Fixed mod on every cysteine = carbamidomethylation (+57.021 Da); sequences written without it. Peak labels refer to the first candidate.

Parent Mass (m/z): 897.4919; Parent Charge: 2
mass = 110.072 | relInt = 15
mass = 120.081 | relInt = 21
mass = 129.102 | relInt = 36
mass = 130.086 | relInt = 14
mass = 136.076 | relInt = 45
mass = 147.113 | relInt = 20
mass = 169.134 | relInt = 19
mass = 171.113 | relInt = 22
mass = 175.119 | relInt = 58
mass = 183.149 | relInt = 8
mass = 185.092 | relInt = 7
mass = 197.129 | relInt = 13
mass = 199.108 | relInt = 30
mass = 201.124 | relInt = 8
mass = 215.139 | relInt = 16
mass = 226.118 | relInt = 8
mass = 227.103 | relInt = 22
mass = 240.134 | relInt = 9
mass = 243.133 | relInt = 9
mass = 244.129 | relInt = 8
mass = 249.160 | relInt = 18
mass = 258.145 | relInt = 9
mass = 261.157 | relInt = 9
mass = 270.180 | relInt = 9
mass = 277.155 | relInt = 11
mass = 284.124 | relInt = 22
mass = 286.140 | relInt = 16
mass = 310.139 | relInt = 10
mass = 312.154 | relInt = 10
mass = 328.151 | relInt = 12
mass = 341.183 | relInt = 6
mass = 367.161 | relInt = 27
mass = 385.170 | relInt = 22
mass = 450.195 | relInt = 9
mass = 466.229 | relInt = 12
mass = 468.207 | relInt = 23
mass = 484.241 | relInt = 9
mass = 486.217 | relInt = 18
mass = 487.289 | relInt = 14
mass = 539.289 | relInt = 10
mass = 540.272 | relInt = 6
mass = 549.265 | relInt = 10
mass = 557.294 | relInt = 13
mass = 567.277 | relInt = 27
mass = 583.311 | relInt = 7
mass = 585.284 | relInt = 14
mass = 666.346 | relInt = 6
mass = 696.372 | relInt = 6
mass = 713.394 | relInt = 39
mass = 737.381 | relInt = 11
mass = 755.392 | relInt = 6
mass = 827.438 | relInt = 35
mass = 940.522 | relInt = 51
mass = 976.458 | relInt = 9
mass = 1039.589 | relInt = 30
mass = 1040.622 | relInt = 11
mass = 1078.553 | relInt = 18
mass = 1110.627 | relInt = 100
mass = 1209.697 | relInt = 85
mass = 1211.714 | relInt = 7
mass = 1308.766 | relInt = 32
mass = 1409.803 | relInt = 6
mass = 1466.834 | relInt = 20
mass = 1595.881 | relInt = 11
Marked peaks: 171.113: a2, 175.119: y1, 199.108: b2, 201.124: TV internal, 227.103: PE internal, 240.134: GTV-H2O internal, 258.145: GTV internal, 270.180: VVA internal, 284.124: PEG internal, 310.139: b3-H2O, 328.151: b3, 367.161: b4-H2O, 385.170: b4, 468.207: b5-H2O, 484.241: PEGTV internal, 486.217: b5, 557.294: a6, 567.277: b6-H2O, 583.311: PEGTVV internal, 585.284: b6, 666.346: b7-H2O, 696.372: y6-NH3, 713.394: y6, 737.381: b8-H2O, 755.392: b8, 827.438: y7, 940.522: y8, 1039.589: y9, 1110.627: y10, 1209.697: y11, 1308.766: y12, 1409.803: y13, 1466.834: y14, 1595.881: y15
Match: TPEGTVVAVLNPNVLDR
Reliability: confident, 99%
Other contenders: none found
Mods: none; Molecular formula: C78H132N22O26; Mass error: +0.5 ppm; Cleavages seen: 11 of 16; Observed mass: 1792.969 Da; Stretches of unproven order: T1-P2, P12-D16

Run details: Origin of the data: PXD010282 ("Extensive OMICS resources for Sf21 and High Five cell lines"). The study's record names Spodoptera frugiperda and Trichoplusia ni. Experimental condition: strain: Sf21; material: cells; extract: tryptic peptides, high pH reversed-phase prefractionated; method: MaxQuant Andromeda peak list, HCD FTMS. Enzymatic digestion was performed using trypsin. Fragment peaks have been charge-reduced to 1+ wherever their charge could be determined.